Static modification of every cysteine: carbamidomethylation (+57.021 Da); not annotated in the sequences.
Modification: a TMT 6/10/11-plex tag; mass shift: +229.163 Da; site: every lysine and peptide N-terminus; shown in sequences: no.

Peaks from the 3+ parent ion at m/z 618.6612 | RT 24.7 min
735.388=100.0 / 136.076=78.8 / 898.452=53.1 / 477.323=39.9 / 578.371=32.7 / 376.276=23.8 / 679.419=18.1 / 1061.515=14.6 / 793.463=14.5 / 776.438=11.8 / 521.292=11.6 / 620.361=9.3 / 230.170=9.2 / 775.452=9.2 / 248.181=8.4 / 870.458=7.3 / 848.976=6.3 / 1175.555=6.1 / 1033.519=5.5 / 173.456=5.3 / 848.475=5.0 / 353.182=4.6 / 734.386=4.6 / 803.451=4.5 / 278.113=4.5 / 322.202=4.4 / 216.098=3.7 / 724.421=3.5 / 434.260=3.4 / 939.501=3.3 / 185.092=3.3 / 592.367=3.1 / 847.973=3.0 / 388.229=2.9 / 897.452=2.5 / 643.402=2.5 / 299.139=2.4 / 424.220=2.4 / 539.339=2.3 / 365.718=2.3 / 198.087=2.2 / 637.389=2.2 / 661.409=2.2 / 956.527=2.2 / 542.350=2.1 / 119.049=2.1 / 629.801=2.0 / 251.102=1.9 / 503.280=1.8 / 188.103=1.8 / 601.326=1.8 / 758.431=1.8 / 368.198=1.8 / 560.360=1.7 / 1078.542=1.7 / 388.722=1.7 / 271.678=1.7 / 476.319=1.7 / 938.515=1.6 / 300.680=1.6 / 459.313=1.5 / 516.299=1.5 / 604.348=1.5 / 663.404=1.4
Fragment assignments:
735.388  b5
136.076  imm Y
898.452  b6
477.323  y2
578.371  y3
376.276  y1
679.419  y4
1061.515  b7
793.463  y5
776.438  y5-NH3
521.292  b3
620.361  b4
230.170  tag ion
775.452  y5-H2O
870.458  a6
1175.555  b8
1033.519  a7
278.113  YN internal
216.098  NT internal
434.260  b2
939.501  y6-NH3
592.367  a4
388.229  y5-H2O++
198.087  NT-H2O internal
661.409  y4-H2O
956.527  y6
503.280  b3-H2O
188.103  NT-CO internal
560.360  y3-H2O
388.722  y5-NH3++
938.515  y6-H2O
459.313  y2-H2O
What it could be:
1. GFSVDYYNTTTK | 99%
Precursor mass error: +0.3 ppm
Share of listed intensity explained: 84%
Cleavages seen: 10 of 11
Protein's organism: Homo sapiens
Precursor neutral mass: 1852.962 Da
Order taken from the database: G1-F2

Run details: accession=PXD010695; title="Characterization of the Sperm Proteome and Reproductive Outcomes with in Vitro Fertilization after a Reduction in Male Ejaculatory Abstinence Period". The sample material stems from Homo sapiens. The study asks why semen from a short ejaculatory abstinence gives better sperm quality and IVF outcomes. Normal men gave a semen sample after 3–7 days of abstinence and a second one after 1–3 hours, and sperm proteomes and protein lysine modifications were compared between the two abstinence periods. Experimental condition: material: sperm from semen; clinical group: normal. Peptides were produced with trypsin as the protease. The spectra come from Orbitrap Fusion, and fragmentation was by HCD.